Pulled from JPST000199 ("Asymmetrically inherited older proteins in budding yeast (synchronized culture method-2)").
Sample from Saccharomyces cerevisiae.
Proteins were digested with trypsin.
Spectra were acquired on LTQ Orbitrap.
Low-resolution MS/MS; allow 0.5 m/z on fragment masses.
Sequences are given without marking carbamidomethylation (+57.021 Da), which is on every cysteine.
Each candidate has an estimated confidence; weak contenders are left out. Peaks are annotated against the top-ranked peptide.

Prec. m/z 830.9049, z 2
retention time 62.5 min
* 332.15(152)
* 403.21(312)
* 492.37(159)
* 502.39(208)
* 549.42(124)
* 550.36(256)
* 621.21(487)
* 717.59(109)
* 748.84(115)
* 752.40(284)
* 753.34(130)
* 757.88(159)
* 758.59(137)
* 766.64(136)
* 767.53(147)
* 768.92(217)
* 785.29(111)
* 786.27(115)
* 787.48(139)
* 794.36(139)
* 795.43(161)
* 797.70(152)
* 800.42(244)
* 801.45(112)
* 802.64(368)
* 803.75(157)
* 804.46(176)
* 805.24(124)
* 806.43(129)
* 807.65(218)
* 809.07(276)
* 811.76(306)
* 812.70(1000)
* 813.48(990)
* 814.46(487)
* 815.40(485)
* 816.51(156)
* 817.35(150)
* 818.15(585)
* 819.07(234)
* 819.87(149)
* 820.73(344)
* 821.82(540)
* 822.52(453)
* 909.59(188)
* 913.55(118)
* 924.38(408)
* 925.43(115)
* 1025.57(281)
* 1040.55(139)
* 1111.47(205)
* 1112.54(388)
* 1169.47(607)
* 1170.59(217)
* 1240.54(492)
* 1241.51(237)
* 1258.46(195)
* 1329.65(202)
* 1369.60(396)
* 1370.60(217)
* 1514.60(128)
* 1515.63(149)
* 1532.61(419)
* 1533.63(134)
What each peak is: y3+ +GQK (332.15), y4+ +A (403.21), y5+ +F (550.36), y6+ +A (621.21), y7+ +M (752.40), y9+ +TA (924.38), y10+ +T (1025.57), y11+ +S (1112.54), y12+ +G (1169.47), y13+ +A (1240.54), y14+ +E (1369.60), y15+ +Y (1532.61), b4+ (492.37), b5+ +G (549.42), b9+ (909.59), b10+ +M (1040.55), b11+ +A (1111.47), b12+ +F (1258.46), b13+ +A (1329.65), b15+ +GQ (1514.60), y8-NH3+ (806.43), y15-NH3+ (1515.63), b15++ or y15-H2O++ (757.88), parent-H2O++ (821.82), y7+ isotope (753.34), y9+ isotope (925.43), y12+ isotope (1170.59), y14+ isotope (1370.60), y15+ isotope (1533.63)
Best hit: KYEAGSTTAMAFAGQK [0.99]
Molecular formula: C72H113N19O24S
Calculated mass: 1659.7927 Da
Matched intensity: 45%
Bonds covered: 13 of 15
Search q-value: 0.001